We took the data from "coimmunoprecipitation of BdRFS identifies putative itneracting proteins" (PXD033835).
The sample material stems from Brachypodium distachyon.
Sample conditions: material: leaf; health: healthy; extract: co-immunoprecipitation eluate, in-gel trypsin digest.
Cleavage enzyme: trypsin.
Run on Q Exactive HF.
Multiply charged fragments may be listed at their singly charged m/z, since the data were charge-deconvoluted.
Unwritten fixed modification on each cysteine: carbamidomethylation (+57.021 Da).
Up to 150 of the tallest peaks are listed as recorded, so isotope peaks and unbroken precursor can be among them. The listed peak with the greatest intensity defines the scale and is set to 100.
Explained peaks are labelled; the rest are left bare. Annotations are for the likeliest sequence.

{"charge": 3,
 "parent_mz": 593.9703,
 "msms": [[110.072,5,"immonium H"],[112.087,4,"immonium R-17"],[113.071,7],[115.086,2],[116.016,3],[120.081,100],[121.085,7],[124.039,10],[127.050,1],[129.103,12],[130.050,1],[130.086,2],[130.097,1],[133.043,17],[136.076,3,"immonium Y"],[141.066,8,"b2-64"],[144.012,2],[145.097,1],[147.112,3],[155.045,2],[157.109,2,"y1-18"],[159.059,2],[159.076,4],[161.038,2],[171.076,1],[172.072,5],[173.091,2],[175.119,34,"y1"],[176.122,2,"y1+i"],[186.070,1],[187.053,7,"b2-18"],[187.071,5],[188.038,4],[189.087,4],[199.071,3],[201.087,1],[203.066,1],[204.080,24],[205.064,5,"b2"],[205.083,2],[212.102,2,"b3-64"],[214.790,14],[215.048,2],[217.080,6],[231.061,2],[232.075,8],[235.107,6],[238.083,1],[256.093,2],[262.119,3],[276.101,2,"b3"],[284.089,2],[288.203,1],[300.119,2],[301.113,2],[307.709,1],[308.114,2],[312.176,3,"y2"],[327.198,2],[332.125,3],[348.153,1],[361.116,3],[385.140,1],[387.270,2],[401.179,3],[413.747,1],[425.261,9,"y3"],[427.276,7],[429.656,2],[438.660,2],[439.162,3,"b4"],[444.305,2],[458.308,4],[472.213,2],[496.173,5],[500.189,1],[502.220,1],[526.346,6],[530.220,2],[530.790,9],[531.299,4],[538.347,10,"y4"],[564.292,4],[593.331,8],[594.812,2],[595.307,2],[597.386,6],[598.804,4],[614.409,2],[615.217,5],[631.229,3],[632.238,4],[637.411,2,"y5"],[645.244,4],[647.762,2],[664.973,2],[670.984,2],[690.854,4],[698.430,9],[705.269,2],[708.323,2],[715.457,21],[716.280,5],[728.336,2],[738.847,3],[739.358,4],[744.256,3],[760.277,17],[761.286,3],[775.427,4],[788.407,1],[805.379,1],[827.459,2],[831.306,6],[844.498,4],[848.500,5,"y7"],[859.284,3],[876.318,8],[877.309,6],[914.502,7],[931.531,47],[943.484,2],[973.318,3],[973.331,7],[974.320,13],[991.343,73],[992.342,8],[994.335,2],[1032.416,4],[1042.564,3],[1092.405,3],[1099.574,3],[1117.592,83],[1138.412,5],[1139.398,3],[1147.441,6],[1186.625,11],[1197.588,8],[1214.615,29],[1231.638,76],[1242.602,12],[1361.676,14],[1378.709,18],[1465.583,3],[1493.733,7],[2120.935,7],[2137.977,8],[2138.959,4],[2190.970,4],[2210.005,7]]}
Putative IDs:
* GM[+15.9949]AYLHNEPNVIIHR - 90%
Calculated monoisotopic mass: 1778.8886 Da; Precursor error: +0.3 ppm; Matched intensity: 9%; Cleavages seen: 9 of 14; Neutral mass: 1778.889 Da